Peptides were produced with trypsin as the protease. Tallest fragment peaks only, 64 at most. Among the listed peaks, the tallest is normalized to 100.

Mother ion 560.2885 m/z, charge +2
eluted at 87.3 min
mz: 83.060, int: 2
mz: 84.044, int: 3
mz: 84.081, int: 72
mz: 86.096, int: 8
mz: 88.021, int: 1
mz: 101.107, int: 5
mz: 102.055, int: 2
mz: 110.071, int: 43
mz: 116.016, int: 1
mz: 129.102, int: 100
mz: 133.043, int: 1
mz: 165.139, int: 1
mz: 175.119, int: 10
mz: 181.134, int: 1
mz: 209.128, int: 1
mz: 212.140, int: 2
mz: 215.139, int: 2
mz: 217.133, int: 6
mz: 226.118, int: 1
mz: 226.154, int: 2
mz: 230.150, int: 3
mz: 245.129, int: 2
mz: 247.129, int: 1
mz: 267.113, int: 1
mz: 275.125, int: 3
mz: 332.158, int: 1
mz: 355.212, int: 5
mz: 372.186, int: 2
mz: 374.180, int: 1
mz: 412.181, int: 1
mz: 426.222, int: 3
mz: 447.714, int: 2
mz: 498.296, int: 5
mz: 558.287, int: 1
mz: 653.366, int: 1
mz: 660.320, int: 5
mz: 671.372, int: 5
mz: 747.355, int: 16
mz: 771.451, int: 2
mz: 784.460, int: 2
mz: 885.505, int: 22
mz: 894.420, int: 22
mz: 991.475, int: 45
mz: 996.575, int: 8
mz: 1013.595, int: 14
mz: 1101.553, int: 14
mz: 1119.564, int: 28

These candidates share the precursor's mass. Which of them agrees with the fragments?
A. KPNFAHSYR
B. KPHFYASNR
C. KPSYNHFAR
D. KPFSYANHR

D; KPFSYANHR. Looking at matched b and y ions, we get 5 for A, 5 for B, 5 for C and 9 for D.

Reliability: 99%
Matched peaks: 84.081 [imm(K-NH3)] | 991.475 [y8] | 110.071 [imm(H)] | 1119.564 [precursor] | 894.420 [y7] | 747.355 [y6] | 175.119 [y1] | 660.320 [y5] | 355.212 [b3-H2O] | 101.107 [a1] | 426.222 [y3] | 226.154 [b2] | 447.714 [y7²⁺] | 209.128 [b2-NH3] | 332.158 [int PFS] | 374.180 [y6²⁺]